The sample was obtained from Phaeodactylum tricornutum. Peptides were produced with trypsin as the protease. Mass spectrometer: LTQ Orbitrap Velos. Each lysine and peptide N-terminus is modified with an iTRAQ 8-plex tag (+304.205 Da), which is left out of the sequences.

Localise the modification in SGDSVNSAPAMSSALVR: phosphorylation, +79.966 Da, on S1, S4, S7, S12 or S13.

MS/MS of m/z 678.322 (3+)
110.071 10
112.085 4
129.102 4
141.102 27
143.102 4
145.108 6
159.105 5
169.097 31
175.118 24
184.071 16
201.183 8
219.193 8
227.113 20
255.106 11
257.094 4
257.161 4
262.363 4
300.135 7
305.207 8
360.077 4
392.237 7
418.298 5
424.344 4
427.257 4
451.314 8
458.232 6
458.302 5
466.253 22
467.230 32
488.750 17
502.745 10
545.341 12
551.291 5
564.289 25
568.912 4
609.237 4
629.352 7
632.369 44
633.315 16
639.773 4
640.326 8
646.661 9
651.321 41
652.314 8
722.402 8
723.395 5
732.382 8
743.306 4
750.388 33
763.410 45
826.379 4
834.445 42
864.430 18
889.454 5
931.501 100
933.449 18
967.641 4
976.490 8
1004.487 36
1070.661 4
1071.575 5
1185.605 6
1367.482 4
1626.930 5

The peptide is SGDSVNS[Phospho]APAMSSALVR; the site is S7. Putting the modification on S7 matches b4 at 651.321, b5 at 750.388 and b6 at 864.430; putting it on S4 does not. S7 fits y6 at 632.369, y7 at 763.410 and y9 at 931.501; the alternative, S12, fails to. b3 at 564.289, b4 at 651.321 and b5 at 750.388 can be explained by S7 but not by S1.

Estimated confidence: 0.99
Peak annotations:
175.118,y1
458.302,y4
545.341,y5
632.369,y6
763.410,y7
834.445,y8
931.501,y9
466.253,y9^2+
564.289,b3
651.321,b4
750.388,b5
864.430,b6
257.161,y2-NH3
1185.605,y12-H3PO4
633.315,b4-H2O
732.382,b5-H2O
933.449,b7-H3PO4
1004.487,b8-H3PO4
141.102,internal AP-CO
169.097,internal AP
300.135,internal PAM
112.085,imm. R-NH3